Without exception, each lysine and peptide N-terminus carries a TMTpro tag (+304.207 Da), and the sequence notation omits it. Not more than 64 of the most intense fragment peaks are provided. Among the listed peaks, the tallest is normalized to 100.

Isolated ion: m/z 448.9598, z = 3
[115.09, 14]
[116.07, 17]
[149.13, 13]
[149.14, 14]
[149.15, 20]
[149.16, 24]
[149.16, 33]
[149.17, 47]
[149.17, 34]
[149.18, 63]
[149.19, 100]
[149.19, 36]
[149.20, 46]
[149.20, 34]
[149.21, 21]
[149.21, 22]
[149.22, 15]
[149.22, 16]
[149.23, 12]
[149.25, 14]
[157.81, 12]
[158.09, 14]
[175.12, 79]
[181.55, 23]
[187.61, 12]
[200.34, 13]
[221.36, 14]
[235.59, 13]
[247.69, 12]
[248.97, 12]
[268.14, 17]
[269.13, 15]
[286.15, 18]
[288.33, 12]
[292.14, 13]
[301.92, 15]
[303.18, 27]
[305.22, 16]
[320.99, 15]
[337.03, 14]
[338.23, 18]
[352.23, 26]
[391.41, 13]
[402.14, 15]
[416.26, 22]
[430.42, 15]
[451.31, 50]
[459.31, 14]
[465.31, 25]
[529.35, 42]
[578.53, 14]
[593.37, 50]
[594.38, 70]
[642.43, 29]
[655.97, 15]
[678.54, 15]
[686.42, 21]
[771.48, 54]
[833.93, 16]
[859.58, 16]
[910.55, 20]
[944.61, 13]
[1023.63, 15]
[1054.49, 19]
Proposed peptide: LRELLIQR (confidence 99%)
Modifications: only the fixed ones
Theoretical neutral mass: 1343.8574 Da
Explained intensity: 25%
Bond coverage: 6 of 7
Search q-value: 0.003
Species: Mus musculus
Residues the ladder does not order: L1-R2
Peaks accounted for: y1-NH3 158.09, y1 175.12, y2-NH3 286.15, y2 303.18, intact tag 305.22, b3^2 352.23, y3 416.26, b5^2 465.31, y4 529.35, y5 642.43, b3-NH3 686.42, y6 771.48, y7-NH3 910.55

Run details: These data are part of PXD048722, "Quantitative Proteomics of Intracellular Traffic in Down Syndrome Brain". The origin of the sample is Mus musculus. Recorded for this sample: strain: Ts65Dn x B6C3F1 offspring; material: cerebral cortex synaptic fraction; extract: Triton-insoluble synaptic fraction. Proteolytic enzyme: trypsin. Instrument = Orbitrap Fusion.